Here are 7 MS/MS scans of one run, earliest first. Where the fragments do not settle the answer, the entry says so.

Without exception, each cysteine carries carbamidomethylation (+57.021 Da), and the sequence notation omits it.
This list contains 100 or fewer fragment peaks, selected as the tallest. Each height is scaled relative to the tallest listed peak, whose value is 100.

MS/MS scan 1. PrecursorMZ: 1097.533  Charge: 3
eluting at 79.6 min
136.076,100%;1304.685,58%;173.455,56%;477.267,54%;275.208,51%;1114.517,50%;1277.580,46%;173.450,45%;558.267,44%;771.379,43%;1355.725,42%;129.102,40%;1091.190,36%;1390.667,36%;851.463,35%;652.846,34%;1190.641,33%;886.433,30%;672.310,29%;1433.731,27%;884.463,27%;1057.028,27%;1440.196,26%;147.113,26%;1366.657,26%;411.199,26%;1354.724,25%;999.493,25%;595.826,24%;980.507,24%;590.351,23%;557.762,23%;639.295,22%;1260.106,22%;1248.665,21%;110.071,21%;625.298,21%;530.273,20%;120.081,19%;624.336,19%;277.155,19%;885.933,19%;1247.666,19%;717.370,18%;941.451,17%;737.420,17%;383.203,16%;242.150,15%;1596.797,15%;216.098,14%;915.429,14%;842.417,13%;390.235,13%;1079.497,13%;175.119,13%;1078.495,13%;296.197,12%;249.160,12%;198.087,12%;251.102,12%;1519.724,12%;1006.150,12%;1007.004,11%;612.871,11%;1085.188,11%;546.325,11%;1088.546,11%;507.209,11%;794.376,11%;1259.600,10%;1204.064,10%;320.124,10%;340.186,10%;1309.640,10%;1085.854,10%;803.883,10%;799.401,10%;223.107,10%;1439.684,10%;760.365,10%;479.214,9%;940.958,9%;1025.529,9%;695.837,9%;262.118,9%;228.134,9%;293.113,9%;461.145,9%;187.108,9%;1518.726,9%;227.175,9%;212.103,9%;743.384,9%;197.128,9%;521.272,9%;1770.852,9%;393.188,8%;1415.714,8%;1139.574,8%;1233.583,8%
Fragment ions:
147.113,y1 +K
275.208,y2 +K
390.235,y3 +D
477.267,y4 +S
590.351,y5 +L
737.420,y6 +F
851.463,y7 +N
980.507,y8 +E
1190.641,y10 +PL
595.826,y10^2+
1247.666,y11 +G
624.336,y11^2+
1304.685,y12 +G
652.846,y12^2+
1433.731,y13 +E
717.370,y13^2+
1596.797,y14 +Y
842.417,y15^2+ +S
1770.852,y16 +S
885.933,y16^2+
1259.600,y22^2+
1439.684,y25^2+ +FNV
187.108,b2 +VS
411.199,b4 +SH
558.267,b5 +F
672.310,b6 +N
771.379,b7 +V
884.463,b8 +L
999.493,b9 +D
1114.517,b10 +D
557.762,b10^2+
1277.580,b11 +Y
639.295,b11^2+
1390.667,b12 +L
695.837,b12^2+
1518.726,b13 +Q
129.102,y1-H2O
1415.714,y13-H2O
940.958,y17-H2O^2+
941.451,y17-NH3^2+
393.188,b4-H2O
794.376,b14-H2O^2+
383.203,a4
530.273,a5
743.384,a7
1091.190,precursor-NH3^3+
198.087,internal QS-H2O
212.103,internal GGP
216.098,internal QS
223.107,internal SY-CO
242.150,internal LQ
249.160,internal YL-CO
251.102,internal SY
262.118,internal FN
277.155,internal YL
293.113,internal YE
340.186,internal PLE
507.209,internal LDDY
110.071,imm. H
120.081,imm. F
136.076,imm. Y
886.433,y16^2+ isotope
1248.665,y11 isotope
1260.106,y22^2+ isotope
1440.196,y25^2+ isotope
1519.724,b13 isotope
Peptide candidates: {"VSSHFNVLDDYLQSSYEGGPLENFLSDKK isolated at M+2": "high", "VSSHFNVLDDYLQ[+0.9840]SSYEGGPLENFLSDKK isolated at M+1": "very low"}
A deamidated peptide is hard to tell from a heavier isotope of the unmodified one.
PTMs: none | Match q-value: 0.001

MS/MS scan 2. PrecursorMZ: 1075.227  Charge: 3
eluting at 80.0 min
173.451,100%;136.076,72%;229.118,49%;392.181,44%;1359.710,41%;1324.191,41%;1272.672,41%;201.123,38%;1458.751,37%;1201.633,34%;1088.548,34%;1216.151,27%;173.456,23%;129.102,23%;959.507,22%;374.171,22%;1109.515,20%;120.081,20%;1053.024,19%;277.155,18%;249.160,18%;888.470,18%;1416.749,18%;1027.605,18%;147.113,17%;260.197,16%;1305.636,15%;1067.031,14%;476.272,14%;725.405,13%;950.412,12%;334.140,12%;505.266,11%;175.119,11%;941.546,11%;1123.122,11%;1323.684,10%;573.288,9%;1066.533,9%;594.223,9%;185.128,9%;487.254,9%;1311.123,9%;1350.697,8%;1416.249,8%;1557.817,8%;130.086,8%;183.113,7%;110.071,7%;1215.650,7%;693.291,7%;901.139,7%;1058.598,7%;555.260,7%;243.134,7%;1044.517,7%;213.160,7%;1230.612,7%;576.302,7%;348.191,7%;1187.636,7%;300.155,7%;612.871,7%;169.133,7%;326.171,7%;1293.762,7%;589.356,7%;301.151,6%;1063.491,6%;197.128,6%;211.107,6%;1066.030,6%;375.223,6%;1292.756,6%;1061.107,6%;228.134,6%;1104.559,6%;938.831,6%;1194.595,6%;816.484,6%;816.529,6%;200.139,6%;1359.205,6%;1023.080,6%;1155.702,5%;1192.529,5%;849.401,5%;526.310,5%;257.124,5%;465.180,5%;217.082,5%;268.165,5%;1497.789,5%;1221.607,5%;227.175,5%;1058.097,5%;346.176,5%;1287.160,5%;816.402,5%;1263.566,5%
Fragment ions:
147.113,y1 +K
260.197,y2 +I
375.223,y3 +D
476.272,y4 +T
589.356,y5 +I
1027.605,y9
1155.702,y10 +K
1292.756,y11 +H
941.546,y16^2+
1023.080,y17^2+ +Y
1058.598,y18^2+ +A
1123.122,y19^2+ +E
1187.636,y20^2+ +E
1216.151,y21^2+ +G
1324.191,y23^2+ +TD
1359.710,y24^2+ +A
1416.249,y25^2+ +L
1497.789,y26^2+ +Y
229.118,b2 +EV
392.181,b3 +Y
505.266,b4 +L
576.302,b5 +A
849.401,b8 +TDG
129.102,y1-H2O
130.086,y1-NH3
1350.697,y24-H2O^2+
211.107,b2-H2O
374.171,b3-H2O
487.254,b4-H2O
201.123,a2
185.128,internal LA
217.082,internal TD
227.175,internal LI
249.160,internal YL-CO
277.155,internal YL
326.171,internal PDL
348.191,internal YLA
110.071,imm. H
120.081,imm. F
136.076,imm. Y
1293.762,y11 isotope
1416.749,y25^2+ isotope
Peptide candidates: {"EVYLATDGEEAYTLFVQ[+0.9840]HKPDLIITDIK isolated at M+1": "low", "EVYLATDGEEAYTLFVQHKPDLIITDIK isolated at M+2": "low"}
A deamidated peptide is hard to tell from a heavier isotope of the unmodified one.

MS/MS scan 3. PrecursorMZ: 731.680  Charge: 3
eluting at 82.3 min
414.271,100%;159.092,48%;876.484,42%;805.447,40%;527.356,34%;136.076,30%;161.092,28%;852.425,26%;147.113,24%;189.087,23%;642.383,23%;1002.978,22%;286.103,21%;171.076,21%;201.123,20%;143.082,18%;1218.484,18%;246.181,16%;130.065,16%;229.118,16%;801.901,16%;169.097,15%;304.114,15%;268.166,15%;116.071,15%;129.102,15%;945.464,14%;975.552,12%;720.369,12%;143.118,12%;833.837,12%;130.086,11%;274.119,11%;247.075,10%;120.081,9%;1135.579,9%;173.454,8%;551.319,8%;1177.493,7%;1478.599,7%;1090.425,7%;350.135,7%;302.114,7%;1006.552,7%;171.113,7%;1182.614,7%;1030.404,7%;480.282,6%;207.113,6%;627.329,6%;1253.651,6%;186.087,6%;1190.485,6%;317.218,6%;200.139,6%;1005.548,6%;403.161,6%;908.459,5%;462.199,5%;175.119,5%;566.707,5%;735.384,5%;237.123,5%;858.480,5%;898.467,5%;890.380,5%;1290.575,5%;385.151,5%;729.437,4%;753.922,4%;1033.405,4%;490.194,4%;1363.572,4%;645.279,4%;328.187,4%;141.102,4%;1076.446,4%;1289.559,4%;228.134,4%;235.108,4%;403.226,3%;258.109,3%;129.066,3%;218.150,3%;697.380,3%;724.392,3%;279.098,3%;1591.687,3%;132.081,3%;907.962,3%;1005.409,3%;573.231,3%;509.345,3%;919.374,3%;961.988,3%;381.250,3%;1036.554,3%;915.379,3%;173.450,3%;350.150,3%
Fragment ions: none made
Peptide candidates: not identified

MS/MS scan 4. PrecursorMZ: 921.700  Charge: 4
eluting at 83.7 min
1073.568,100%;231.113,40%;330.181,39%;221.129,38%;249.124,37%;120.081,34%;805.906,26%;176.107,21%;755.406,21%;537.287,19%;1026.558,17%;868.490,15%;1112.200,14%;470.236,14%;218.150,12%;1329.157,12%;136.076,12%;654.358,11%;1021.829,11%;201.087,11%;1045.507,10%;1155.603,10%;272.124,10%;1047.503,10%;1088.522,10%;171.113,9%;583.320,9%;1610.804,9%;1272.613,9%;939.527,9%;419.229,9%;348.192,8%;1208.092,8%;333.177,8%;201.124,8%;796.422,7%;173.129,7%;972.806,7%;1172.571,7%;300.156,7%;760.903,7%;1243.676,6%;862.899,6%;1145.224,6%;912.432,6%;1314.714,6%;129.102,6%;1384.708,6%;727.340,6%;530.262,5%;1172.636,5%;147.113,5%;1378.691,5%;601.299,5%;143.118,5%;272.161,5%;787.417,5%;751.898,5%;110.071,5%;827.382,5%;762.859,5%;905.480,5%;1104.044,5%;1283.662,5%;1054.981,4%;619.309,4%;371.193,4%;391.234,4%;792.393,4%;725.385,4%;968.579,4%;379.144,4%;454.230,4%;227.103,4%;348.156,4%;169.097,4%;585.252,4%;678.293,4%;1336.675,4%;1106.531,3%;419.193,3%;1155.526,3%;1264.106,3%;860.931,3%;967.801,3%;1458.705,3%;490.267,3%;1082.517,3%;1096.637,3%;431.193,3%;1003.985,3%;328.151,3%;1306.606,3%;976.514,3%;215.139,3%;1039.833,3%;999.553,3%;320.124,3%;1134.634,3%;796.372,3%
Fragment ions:
147.113,y1 +K
218.150,y2 +A
333.177,y3 +D
470.236,y4 +H
583.320,y5 +L
654.358,y6 +A
755.406,y7 +T
868.490,y8 +L
939.527,y9 +A
1026.558,y10 +S
1155.603,y11 +E
1283.662,y12 +Q
1384.708,y13 +T
1610.804,y15 +PE
805.906,y15^2+
1003.985,y18^2+ +HMQ
1047.503,y19^2+ +S
1104.044,y20^2+ +I
1172.571,y21^2+ +H
1208.092,y22^2+ +A
1272.613,y23^2+ +E
1329.157,y24^2+ +L
1378.691,y25^2+ +V
1458.705,y26^2+ +C
972.806,y26^3+
1021.829,y27^3+ +F
1045.507,y28^3+ +A
1088.522,y29^3+ +E
1112.200,y30^3+ +A
1145.224,y31^3+ +V
249.124,b2 +FT
348.192,b3 +V
419.229,b4 +A
619.309,b6 +EA
129.102,y1-H2O
201.124,y2-NH3
860.931,y16-H2O^2+
231.113,b2-H2O
330.181,b3-H2O
530.262,b5-H2O
601.299,b6-H2O
221.129,a2
391.234,a4
143.118,internal VA-CO
171.113,internal VA
201.087,internal AE
215.139,internal LT
227.103,internal PE
272.124,internal AEA
272.161,internal TVA
300.156,internal VAE
328.151,internal PET
348.156,internal EAF
371.193,internal VAEA
379.144,internal AFC
419.193,internal AEAF
585.252,internal PETQE
110.071,imm. H
120.081,imm. F
Peptide candidates: {"FTVAEAFCVLEAHISHMQPETQESALTALHDAK isolated at M+2": "very high"}
PTMs: only the fixed ones | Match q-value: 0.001

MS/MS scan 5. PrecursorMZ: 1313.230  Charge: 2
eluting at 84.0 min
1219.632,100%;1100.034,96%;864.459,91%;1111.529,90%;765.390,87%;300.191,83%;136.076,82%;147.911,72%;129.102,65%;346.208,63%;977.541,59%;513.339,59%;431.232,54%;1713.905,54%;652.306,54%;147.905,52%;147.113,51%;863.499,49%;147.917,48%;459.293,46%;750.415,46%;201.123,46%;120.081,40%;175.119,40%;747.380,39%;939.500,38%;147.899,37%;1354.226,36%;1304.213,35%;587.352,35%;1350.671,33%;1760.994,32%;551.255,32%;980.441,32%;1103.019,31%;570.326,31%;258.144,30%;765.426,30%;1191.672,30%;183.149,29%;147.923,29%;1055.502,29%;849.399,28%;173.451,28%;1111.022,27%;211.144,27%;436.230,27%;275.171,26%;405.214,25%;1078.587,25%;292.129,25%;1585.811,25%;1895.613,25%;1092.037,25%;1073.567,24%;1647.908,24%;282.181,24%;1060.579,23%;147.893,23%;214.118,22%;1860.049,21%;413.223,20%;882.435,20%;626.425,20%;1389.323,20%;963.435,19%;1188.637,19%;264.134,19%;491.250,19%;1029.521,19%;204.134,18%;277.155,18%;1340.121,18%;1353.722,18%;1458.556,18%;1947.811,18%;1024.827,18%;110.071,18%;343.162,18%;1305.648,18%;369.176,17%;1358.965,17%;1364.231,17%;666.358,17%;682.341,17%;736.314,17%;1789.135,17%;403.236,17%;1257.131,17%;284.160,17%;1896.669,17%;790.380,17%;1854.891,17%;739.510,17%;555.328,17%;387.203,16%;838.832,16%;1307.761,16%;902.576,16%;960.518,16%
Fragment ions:
147.113,y1 +K
275.171,y2 +Q
346.208,y3 +A
459.293,y4 +I
587.352,y5 +Q
750.415,y6 +Y
863.499,y7 +L
1191.672,y10 +NTI
1647.908,y14
1760.994,y15 +L
1860.049,y16 +V
436.230,b4
551.255,b5 +D
652.306,b6 +T
765.390,b7 +I
864.459,b8 +V
977.541,b9 +L
1078.587,b10 +T
129.102,y1-H2O
258.144,y2-NH3
570.326,y5-NH3
765.426,y13-NH3^2+
747.380,b7-H2O
960.518,b9-NH3
1060.579,b10-H2O
1188.637,b11-H2O
1304.213,precursor-NH3^2+
405.214,internal LYQ
110.071,imm. H
136.076,imm. Y
Peptide candidates: {"IANHDTIVLTQNINTILYQIAQK isolated at M+1": "very high"}
PTMs: none | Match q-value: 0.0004

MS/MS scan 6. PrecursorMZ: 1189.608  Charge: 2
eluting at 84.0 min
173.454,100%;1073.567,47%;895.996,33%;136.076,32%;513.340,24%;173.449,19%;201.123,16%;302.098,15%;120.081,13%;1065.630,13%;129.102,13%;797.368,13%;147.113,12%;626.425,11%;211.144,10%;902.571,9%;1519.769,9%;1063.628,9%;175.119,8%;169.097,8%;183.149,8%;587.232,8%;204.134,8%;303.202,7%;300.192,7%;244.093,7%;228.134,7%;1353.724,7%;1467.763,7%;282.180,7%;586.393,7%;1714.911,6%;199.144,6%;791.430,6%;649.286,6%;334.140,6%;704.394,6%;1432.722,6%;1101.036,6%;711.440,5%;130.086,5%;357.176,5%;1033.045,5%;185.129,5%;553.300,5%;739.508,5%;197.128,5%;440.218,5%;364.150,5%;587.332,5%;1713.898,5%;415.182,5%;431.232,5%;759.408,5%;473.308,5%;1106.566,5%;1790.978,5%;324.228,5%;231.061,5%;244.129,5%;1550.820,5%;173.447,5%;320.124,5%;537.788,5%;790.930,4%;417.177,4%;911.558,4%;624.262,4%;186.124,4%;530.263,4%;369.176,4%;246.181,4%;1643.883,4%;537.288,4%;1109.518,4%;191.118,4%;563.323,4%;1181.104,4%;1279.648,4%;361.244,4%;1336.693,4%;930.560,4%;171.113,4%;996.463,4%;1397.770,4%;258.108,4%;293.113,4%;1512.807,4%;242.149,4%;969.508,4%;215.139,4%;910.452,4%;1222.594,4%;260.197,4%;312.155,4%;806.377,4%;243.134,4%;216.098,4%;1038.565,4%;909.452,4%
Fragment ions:
147.113,y1 +K
246.181,y2 +V
473.308,y4 +NL
586.393,y5 +L
1353.724,y11
1467.763,y12 +N
790.930,y13^2+ +I
1790.978,y15 +PI
895.996,y15^2+
1038.565,y18^2+ +LGD
231.061,b2 +DD
302.098,b3 +A
415.182,b4 +L
587.232,b6 +GD
797.368,b8 +PI
910.452,b9 +I
129.102,y1-H2O
130.086,y1-NH3
1336.693,y11-NH3
791.430,y13^2+ isotope
Peptide candidates: {"DDALGDPIINDEHCLLLNLVK isolated at M+1": "very high"}
PTMs: only the fixed ones | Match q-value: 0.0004

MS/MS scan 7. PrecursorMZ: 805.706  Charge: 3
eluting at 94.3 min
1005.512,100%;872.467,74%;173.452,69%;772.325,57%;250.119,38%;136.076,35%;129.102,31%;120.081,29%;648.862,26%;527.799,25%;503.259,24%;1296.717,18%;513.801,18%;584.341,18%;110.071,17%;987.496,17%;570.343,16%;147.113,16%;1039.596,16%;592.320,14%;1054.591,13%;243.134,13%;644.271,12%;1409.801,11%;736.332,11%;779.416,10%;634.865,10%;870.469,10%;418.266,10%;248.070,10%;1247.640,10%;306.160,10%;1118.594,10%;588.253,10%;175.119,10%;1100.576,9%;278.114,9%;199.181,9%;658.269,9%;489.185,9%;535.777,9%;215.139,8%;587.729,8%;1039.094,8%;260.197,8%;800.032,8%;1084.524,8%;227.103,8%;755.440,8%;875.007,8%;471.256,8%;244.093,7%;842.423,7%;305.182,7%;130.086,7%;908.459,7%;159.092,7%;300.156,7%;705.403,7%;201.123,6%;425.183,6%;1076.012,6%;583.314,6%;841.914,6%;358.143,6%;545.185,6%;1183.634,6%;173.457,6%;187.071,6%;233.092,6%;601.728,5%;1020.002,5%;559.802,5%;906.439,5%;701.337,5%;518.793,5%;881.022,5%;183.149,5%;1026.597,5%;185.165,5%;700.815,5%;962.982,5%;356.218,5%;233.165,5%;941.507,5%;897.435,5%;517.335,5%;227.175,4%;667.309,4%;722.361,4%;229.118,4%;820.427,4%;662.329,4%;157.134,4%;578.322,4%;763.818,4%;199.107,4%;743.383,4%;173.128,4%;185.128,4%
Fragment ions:
175.119,y1 +R
306.160,y2 +M
662.329,y5 +LNE
872.467,y7 +PL
987.496,y8 +D
1100.576,y9 +I
906.439,y15^2+
962.982,y16^2+ +L
1020.002,y17^2+ +N
1084.524,y18^2+ +E
248.070,b2 +SC
897.435,y15-H2O^2+
1076.012,y18-NH3^2+
800.032,precursor-NH3^3+
120.081,imm. F
Peptide candidates: {"SCENLENFGIIIDPLLNEMR, carrying a calcium ion in place of two protons (+37.947 Da) at an undetermined site": "high"}

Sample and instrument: Organisms in this study: Sulfurospirillum multivorans and Sulfurospirillum cavolei NBRC 109482. Proteomics of Sulfurospirillum multivorans and Sulfurospirillum cavolei to study fermentative hydrogen production. Cells were grown on pyruvate alone (fermentation) or pyruvate with fumarate as electron acceptor (respiration), and their proteomes were compared to identify the hydrogenase and enzymes involved in fermentation. Recorded for this sample: material: cells; extract: crude extract, short SDS gel cleanup. The peptides come from proteins digested with trypsin. Instrument = Orbitrap Fusion; fragmentation = HCD.